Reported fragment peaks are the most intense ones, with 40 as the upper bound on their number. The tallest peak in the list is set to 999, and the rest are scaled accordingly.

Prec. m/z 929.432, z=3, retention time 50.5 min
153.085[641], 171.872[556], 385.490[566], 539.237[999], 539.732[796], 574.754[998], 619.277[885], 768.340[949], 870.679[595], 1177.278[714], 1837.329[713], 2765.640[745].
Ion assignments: 539.237 b11-H2O++, 539.732 b11-NH3++, 574.754 b12-H2O++, 619.277 b13++, 768.340 b8
Match: NSVHGSDAPETAAVETGYFFSALEMVG
Estimated probability: 60%
Alternative assignments: none found

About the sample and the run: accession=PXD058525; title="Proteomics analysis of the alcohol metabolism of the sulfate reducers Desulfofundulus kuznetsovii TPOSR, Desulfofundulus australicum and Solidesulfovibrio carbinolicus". Conditions of this sample: material: cells; genotype: wild type; treatment: electron donor: ethanol; dose: 20 mM; medium: sulfate basal medium with cobalt and vitamin B12; time: mid-exponential phase. For digestion, trypsin was used. MS instrument: Orbitrap Exploris 480 | fragmentation: HCD.